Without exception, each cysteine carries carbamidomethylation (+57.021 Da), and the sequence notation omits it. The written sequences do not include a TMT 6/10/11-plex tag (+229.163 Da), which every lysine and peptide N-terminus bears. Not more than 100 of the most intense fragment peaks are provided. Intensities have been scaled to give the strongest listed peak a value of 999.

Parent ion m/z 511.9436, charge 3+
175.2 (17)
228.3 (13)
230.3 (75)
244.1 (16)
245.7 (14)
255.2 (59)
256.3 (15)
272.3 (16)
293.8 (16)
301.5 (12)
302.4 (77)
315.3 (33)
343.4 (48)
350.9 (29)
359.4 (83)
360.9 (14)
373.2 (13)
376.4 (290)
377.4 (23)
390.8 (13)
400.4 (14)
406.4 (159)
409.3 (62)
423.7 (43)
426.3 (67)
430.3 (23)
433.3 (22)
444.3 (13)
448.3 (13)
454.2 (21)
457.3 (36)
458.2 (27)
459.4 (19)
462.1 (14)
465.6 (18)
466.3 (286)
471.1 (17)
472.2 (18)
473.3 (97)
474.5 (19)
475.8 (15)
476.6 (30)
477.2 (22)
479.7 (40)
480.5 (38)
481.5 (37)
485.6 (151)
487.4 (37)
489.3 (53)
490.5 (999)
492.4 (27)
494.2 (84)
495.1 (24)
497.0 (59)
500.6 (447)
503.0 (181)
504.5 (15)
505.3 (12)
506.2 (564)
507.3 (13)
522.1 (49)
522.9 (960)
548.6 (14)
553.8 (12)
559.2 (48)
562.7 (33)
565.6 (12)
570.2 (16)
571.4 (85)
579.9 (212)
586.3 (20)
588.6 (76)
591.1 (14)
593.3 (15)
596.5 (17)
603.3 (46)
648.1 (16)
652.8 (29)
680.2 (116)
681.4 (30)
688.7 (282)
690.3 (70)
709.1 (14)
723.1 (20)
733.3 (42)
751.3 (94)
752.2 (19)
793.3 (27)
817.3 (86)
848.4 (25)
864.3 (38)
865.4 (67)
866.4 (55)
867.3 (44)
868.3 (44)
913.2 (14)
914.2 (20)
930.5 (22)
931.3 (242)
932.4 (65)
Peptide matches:
1) EAEEENLNK [secure, 99%]
Mods: only the fixed ones
Formula: C59[13C]8H110N14[15N]2O24
Error: +0.1 ppm
Share of listed intensity explained: 47%
Protein match: Double-stranded RNA-binding protein Staufen homolog 1 (Stau1, Q9Z108)
Protein's organism: Mus musculus
Order taken from the database: none
Assignments: 376.4 = y1; 377.4 = y1+i; 430.3 = b2; 466.3 = b6^2; 473.3 = y2-NH3; 490.5 = y2; 506.2 = prec-H2O^3; 522.9 = b7^2; 588.6 = y8^2; 817.3 = b5; 931.3 = b6; 932.4 = b6+i

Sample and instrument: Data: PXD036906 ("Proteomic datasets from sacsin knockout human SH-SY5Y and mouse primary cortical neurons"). The sample material stems from Mus musculus. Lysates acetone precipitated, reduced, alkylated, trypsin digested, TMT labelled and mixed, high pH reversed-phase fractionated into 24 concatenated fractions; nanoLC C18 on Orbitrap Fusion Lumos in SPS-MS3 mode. enzyme=trypsin. Precursors were fragmented using CID. Fragments were measured at unit resolution, so match them within 0.5 m/z.